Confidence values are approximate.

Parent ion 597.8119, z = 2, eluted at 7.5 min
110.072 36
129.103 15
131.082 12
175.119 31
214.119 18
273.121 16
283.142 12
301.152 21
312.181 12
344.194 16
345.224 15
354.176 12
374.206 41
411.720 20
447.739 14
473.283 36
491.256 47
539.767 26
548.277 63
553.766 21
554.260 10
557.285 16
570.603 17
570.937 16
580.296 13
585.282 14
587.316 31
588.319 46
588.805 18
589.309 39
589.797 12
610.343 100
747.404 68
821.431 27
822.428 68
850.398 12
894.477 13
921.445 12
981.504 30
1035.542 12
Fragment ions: 175.119 y1; 345.224 y3; 473.283 y4; 610.343 y5; 747.404 y6; 374.206 y6++; 894.477 y7; 447.739 y7++; 981.504 y8; 491.256 y8++; 548.277 y9++; 214.119 b2; 301.152 b3; 585.282 b5; 850.398 b7; 921.445 b8; 539.767 y9-NH3++; 283.142 b3-H2O; 557.285 a5; 588.805 prec-H2O++; 110.072 H immonium
Best match: VNSFHHQAVR
Estimated probability: 0.99
Other possibilities: none
Modified residues: none
Chemical formula: C52H79N19O14
Calculated monoisotopic mass: 1193.6054 Da
Mass error: +3.2 ppm
Intensity explained: 61%
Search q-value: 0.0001
Neutral mass: 1193.609 Da

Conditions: The biological source of the sample is Desulfofundulus sp. TPOSR. Sample details: strain: TPOSR (DSM 110707); genome: GCF_011393055.1; material: cells; treatment: lactate (20 mM) as electron donor; time: mid-exponential phase. Proteolysis was carried out with trypsin. Recorded with HCD fragmentation (instrument: Orbitrap Exploris 480).